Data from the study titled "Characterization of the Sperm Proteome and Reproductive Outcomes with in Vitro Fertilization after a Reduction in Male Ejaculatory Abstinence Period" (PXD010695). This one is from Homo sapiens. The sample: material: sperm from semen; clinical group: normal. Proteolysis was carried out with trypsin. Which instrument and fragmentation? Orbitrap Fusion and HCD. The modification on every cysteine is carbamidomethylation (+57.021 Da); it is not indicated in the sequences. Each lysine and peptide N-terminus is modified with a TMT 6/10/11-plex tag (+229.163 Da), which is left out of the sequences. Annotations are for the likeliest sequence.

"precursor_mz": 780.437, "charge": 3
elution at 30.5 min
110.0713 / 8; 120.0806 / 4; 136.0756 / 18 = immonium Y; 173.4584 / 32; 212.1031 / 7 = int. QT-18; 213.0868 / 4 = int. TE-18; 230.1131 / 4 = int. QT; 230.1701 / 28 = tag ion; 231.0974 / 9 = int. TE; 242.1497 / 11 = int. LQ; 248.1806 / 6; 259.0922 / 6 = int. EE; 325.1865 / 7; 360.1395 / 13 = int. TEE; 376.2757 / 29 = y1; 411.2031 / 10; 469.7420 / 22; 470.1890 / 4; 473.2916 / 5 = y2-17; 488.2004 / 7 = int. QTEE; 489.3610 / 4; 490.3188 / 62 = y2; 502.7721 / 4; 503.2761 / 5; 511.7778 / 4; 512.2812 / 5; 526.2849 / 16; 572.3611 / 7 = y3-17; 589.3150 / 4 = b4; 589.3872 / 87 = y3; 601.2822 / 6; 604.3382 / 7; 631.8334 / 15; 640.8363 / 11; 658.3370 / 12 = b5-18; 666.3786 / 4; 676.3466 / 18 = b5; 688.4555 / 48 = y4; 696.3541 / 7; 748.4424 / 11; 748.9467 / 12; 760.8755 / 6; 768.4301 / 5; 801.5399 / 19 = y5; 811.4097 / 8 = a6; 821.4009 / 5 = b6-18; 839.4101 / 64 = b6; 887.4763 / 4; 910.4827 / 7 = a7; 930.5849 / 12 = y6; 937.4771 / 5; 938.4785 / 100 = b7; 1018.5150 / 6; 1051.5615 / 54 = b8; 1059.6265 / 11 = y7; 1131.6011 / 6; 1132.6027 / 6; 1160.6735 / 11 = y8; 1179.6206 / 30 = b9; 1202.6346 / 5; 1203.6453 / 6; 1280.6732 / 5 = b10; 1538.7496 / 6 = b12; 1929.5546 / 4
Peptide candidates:
- GSQSSYVLQTEELVVNK, probability 0.99
Modifications: only the fixed ones; Bonds covered: 13 of 16; Taxon: Homo sapiens; Precursor neutral mass: 2338.289 Da